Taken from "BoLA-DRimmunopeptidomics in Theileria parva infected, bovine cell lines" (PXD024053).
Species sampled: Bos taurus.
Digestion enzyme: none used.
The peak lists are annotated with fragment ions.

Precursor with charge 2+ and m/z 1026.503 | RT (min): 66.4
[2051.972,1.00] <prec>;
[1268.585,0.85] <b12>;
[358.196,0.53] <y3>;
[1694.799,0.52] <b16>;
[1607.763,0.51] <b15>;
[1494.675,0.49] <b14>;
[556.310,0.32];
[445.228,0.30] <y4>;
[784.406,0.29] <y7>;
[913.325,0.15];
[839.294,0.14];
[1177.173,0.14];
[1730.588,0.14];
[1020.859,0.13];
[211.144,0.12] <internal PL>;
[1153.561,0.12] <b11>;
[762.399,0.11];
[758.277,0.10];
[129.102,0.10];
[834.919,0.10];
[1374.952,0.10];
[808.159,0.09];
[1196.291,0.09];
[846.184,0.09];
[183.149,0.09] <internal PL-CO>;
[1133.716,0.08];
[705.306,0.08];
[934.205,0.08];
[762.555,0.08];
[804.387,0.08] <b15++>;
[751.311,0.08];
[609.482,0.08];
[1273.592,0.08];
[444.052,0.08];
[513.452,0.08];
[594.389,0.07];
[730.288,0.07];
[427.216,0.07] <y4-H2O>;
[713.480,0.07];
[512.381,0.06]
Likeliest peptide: FPSSSFSRSGLDPEISPLE
ID confidence: 0.90
Other possibilities: none
Calculated monoisotopic mass: 2050.9848 Da
Bonds covered: 5 of 18
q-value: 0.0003
Protein: Interleukin-2 receptor subunit beta (IL2RB, A0A3Q1MTM3)
Residues the ladder does not order: F1-L11, P13-E14, P17-E19